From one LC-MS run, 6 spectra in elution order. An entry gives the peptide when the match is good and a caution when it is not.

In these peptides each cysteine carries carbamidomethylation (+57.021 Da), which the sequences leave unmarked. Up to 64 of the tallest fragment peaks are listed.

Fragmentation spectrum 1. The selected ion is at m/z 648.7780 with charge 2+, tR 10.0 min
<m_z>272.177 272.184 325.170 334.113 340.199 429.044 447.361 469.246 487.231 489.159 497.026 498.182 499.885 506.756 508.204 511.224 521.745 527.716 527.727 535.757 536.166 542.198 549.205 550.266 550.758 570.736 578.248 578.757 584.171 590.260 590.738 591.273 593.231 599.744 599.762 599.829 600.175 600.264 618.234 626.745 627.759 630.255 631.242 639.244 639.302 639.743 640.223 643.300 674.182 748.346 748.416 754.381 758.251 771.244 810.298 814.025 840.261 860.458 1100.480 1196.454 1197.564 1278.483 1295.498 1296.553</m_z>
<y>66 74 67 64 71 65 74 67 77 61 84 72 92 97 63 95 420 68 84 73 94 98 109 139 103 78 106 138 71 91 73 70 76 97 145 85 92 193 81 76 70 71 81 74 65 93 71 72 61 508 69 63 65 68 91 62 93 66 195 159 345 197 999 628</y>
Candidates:
1) VGS[Phospho]PQPSSSGGEK (prob. 0.90)
Elemental formula: C49H82N15O24P
Explained intensity: 23%
Stretches of unproven order: V1-G2, P4-Q5, P6-K13
Ions assigned:
y10^2+	487.231
y11-H3PO4^2+	521.745
b5	549.205
y11^2+	570.736
y12-NH3^2+	590.738
y8	748.346
precursor	1296.553

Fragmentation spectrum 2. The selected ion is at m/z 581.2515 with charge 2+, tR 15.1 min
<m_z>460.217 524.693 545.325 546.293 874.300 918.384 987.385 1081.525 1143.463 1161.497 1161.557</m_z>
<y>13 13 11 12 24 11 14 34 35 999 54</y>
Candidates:
1) SRY[Phospho]EEELR (prob. 0.80)
2) S[Phospho]RYEEELR (prob. 0.10)
Localization is not certain.
Ions assigned under the best match:
y4	546.293
b6	874.300
b7	987.385
precursor	1161.497

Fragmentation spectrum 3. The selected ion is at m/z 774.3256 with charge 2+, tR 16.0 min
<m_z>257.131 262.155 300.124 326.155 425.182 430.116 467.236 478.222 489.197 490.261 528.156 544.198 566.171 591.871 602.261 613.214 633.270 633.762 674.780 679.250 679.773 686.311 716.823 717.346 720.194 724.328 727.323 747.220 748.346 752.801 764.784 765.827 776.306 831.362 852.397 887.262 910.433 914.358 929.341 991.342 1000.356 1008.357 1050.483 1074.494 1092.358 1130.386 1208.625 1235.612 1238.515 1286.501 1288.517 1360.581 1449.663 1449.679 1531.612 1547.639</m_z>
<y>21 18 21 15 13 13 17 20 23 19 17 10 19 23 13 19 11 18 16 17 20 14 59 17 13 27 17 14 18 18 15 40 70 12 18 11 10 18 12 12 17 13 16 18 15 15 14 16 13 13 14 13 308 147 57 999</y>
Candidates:
1) KMTGSNT[Phospho]EEIDSR (prob. 0.45)
2) KMT[Phospho]GSNTEEIDSR (prob. 0.30)
3) KMTGS[Phospho]NTEEIDSR (prob. 0.15)
Localization is not certain.
Ions assigned under the best match:
y2	262.155
y4	490.261
b6-NH3	602.261
y6	748.346
b8-H3PO4	831.362
b8	929.341
b11	1286.501
y11	1288.517
precursor	1547.639

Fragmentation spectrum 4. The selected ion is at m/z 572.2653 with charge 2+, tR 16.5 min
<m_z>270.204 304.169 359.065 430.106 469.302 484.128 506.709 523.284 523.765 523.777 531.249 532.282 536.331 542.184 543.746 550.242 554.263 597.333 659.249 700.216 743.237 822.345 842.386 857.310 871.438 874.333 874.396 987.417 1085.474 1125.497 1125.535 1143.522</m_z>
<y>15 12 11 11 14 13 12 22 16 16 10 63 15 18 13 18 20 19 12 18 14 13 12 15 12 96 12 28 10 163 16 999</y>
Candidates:
1) RLPTEY[Phospho]ER (prob. 0.90)
Elemental formula: C46H75N14O18P
Explained intensity: 69%
Stretches of unproven order: P3-E5, Y6-R8
Ions assigned:
precursor-H3PO4^2+	523.284
b5	597.333
b6-H2O	822.345
y6-NH3	857.310
y6	874.333
y7	987.417
precursor	1143.522

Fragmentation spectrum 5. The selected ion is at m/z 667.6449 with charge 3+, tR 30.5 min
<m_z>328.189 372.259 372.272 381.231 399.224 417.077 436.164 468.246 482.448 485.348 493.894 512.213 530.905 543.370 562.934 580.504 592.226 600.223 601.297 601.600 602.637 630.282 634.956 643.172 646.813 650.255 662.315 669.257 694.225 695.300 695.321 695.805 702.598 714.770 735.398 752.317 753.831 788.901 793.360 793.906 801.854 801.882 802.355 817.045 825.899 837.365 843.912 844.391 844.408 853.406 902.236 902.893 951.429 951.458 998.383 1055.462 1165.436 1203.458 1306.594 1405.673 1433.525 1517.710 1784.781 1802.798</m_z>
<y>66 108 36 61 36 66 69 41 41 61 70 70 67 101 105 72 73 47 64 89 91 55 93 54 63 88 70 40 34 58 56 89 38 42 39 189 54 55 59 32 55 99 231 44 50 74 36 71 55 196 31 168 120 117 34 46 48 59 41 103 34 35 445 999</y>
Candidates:
1) VVEAVNSDSDS[Phospho]EFGIPKK (prob. 0.35)
2) VVEAVNS[Phospho]DSDSEFGIPKK (prob. 0.25)
3) VVEAVNSDS[Phospho]DSEFGIPKK (prob. 0.25)
Localization is not certain.
Ions assigned under the best match:
b3	328.189
y3	372.259
b4	399.224
y4	485.348
y16^3+	601.600
y12^2+	695.300
y12^2+ isotope	695.805
y13^2+	752.317
y14^2+	801.854
y15^2+	837.365
y17^2+	951.429
b11-H2O	1165.436
y13-H3PO4	1405.673
y16-H2O	1784.781
y16	1802.798

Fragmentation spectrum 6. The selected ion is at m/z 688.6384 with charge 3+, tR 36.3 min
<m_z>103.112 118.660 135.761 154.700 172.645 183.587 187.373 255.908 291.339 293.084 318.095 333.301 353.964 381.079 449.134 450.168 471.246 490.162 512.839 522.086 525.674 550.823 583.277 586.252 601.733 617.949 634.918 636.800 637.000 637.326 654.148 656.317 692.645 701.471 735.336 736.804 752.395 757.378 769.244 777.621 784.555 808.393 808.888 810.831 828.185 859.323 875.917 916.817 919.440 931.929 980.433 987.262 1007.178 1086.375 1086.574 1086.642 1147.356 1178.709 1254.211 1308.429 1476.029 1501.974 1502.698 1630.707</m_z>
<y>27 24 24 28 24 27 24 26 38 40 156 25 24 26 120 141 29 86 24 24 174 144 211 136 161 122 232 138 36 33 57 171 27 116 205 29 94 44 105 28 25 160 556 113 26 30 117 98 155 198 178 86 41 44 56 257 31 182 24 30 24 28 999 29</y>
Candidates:
1) SDDMIETVY[Phospho]NDRGEIVK (prob. 0.90)
Elemental formula: C83H135N22O35PS
Explained intensity: 26%
Stretches of unproven order: S1-D3, E6-T7, V8-K17
Ions assigned:
b3	318.095
b4	449.134
y10^2+	636.800
y13^2+	808.393
y16-NH3^2+	980.433
y12	1502.698

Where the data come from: Species: Homo sapiens. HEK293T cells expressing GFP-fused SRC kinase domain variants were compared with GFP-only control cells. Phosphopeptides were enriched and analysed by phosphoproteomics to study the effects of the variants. Experimental condition: strain: HEK293T; material: cell lysate; extract: TiO2 phosphopeptide enrichment. For digestion, trypsin was used.